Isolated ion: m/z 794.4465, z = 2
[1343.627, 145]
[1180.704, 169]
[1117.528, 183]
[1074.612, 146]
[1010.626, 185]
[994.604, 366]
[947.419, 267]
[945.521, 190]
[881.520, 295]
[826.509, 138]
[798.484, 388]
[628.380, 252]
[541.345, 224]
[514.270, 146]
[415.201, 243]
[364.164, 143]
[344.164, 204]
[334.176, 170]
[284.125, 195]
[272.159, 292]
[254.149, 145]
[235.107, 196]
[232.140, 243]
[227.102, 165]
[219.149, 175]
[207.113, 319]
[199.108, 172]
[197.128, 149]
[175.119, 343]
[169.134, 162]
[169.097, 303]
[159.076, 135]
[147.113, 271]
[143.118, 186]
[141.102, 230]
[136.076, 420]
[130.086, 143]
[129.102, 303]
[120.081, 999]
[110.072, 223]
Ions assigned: y1 175.119 | y2 232.140 | y5 541.345 | y6 628.380 | y8 798.484 | y9 945.521 | b2 159.076 | b3 272.159 | y9-CH4SO 881.520 | y10-CH4SO 994.604 | y12-CH4SO 1180.704 | b3-H2O 254.149
Candidate: SALASVIM[+15.9949]GLSPIVGR as its M+1 isotope [75%]

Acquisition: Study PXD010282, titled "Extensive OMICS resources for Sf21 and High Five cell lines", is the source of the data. The study's record names Spodoptera frugiperda and Trichoplusia ni. The sample: strain: Sf21; material: cells; extract: tryptic peptides, high pH reversed-phase prefractionated; method: MaxQuant Andromeda peak list, HCD FTMS. Digested with trypsin. Charge deconvolution was applied to those fragments whose charge was readable.